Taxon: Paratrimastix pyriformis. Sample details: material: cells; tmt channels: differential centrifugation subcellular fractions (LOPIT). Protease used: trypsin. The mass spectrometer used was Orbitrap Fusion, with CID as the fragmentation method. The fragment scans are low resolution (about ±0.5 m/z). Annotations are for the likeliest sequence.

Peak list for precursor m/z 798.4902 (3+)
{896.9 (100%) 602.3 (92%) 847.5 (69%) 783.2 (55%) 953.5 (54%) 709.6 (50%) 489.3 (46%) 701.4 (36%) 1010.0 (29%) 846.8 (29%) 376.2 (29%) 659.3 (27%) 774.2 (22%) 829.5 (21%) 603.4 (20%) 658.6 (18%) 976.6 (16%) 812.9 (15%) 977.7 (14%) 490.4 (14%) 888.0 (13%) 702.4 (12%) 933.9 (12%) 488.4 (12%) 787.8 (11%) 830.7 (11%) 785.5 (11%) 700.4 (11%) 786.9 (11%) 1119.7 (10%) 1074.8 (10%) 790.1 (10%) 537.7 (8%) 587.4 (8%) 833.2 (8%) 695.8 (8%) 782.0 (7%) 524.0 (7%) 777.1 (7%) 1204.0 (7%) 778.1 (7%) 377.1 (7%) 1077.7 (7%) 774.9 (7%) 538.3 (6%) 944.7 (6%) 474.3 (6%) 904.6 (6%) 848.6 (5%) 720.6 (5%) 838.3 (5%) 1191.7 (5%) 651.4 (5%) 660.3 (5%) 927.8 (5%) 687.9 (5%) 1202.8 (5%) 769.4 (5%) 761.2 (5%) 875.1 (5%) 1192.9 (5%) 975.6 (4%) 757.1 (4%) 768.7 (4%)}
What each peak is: y1 +K[TMT6plex] at 376.2; y2 +I at 489.3; y3 +I at 602.3; y4 +V at 701.4; y5 +Q at 829.5; y6 +F at 976.6; y7 +T at 1077.7; y8 +N at 1191.7; b1 +[TMT6plex]-K[TMT6plex] at 587.4; b5 at 975.6; b5(2+) at 488.4; b6 +V at 1074.8; b7 +Q at 1202.8; b8(2+) +N at 659.3; b9(2+) +T at 709.6; b10(2+) +F at 783.2; b11(2+) +Q at 846.8; b12(2+) +V at 896.9; b13(2+) +I at 953.5; b14(2+) +I at 1010.0; y9-H2O(2+) at 651.4; b9-H2O(2+) at 700.4; b10-H2O(2+) at 774.2; y1 isotope at 377.1; y2 isotope at 490.4; y3 isotope at 603.4; y4 isotope at 702.4; y5 isotope at 830.7; y8 isotope at 1192.9
Top candidate: [TMT6plex]-K[TMT6plex]APGYVQNTFQVIIK[TMT6plex], 0.99
Elemental formula: C104[13C]12H188N23[15N]3O27 | Calculated monoisotopic mass: 2392.4451 Da | Precursor error: +1.5 ppm | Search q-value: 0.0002 | From protein: Ran-binding protein 6 (PAPYR_8082, A0ABQ8UEQ8) | Protein positions: 380-394 | Taxon: Paratrimastix pyriformis | Measured neutral mass: 2392.449 Da